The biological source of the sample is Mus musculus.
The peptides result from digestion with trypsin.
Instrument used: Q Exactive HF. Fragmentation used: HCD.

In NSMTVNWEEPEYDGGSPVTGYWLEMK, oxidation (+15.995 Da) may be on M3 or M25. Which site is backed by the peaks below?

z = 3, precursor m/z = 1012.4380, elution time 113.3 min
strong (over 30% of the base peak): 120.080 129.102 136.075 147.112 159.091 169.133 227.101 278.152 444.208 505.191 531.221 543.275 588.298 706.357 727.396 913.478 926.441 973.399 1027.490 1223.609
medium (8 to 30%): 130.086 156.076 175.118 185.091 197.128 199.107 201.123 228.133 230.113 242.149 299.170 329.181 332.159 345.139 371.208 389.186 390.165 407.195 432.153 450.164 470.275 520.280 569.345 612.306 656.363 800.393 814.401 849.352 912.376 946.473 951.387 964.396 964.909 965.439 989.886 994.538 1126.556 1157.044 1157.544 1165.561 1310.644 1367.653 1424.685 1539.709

The residue carrying it is M3: NSM[Oxidation]TVNWEEPEYDGGSPVTGYWLEMK. Fits M3, not M25: y5 at 706.357, y8 at 1027.490 and y10 at 1223.609.

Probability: 0.99
Labelled peaks:
1223.61 y10
136.08 immonium Y
1027.49 y8
129.10 y1-H2O
147.11 y1
169.13 internal-PV-CO
227.10 internal-EP
159.09 immonium W
706.36 y5
278.15 y2
505.19 internal-PEYD
531.22 b5-H2O
926.44 y7
197.13 internal-PV
130.09 y1-NH3
432.15 b4-H2O
1424.69 y13
199.11 internal-EP-CO
201.12 internal-TV
185.09 internal-SP
612.31 y10 2+
1539.71 y14
520.28 y4
407.20 y3
450.16 b4
1126.56 y9
1367.65 y12
389.19 y3-H2O
849.35 b7
390.17 y3-NH3
1310.64 y11